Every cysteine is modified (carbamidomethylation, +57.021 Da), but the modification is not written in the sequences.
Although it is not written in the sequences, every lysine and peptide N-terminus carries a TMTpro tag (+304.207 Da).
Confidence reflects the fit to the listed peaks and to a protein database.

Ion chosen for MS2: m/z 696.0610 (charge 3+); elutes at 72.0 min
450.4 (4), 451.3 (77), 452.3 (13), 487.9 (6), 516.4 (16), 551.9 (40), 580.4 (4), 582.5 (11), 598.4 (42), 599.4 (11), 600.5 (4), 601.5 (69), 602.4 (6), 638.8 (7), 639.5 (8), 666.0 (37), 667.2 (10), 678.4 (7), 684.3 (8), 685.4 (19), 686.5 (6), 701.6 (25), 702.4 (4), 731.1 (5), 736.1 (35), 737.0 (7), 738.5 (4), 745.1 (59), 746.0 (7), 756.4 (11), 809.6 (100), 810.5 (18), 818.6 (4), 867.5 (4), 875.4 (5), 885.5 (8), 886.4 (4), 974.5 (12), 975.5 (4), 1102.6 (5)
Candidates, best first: {"PTEATAVGAVEASFK": "99%"}
PTMs: only the fixed ones
Calculated mass: 2085.1603 Da
Bonds covered: 9 of 14
Protein: Pyruvate kinase PKM (PKM, P14618)
Assignments:
451.3,y1
452.3,y1 iso1
487.9,b7 2+
516.4,b8 2+
551.9,b9 2+
580.4,y2-H2O
598.4,y2
599.4,y2 iso1
601.5,b10 2+
666.0,b11 2+
685.4,y3
686.5,y3 iso1
701.6,b12 2+
736.1,b13-H2O 2+
738.5,y4-H2O
745.1,b13 2+
756.4,y4
809.6,b14-H2O 2+
818.6,b14 2+
867.5,y5-H2O
875.4,b6
885.5,y5
886.4,y5 iso1
974.5,b7
975.5,b7 iso1
1102.6,b9

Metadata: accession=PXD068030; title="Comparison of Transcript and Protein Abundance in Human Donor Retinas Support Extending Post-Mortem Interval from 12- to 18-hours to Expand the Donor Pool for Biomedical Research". Material from Homo sapiens was analysed. Experimental condition: material: retina (macular punch inferior to fovea); mixed in multiplex: post-mortem interval 12 h and 18 h, 7 donors; fraction: high pH fraction 26% acetonitrile. Cleaved with trypsin. Spectra were acquired by CID fragmentation; the instrument was Orbitrap Eclipse. Fragments were measured at unit resolution, so match them within 0.5 m/z.